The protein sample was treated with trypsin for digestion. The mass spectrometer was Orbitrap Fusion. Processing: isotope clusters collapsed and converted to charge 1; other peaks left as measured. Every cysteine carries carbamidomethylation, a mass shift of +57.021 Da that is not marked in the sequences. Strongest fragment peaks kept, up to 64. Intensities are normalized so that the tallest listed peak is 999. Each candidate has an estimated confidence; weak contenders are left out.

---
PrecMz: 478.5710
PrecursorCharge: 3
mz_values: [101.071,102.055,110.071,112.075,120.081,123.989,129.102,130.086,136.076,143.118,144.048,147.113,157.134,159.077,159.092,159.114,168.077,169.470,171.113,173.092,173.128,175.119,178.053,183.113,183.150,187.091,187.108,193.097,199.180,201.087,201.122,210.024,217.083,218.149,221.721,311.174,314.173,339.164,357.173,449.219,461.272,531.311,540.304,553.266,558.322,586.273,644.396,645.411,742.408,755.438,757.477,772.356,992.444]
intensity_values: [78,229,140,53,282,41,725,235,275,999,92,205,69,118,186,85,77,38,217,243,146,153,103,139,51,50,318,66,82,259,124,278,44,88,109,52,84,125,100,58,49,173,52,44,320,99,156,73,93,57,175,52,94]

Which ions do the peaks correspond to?
147.11 -> y(1) | 449.22 -> y(4) | 586.27 -> y(5) | 772.36 -> y(6) | 992.44 -> y(8) | 553.27 -> y(9)²⁺ | 171.11 -> b(2) | 129.10 -> y(1)-H2O | 130.09 -> y(1)-NH3 | 311.17 -> b(4)-H2O | 143.12 -> a(2) | 110.07 -> imm H | 136.08 -> imm Y | 159.09 -> imm W

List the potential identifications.
GITGLGYWHNGMK
Confidence: confident
Could also be: none in contention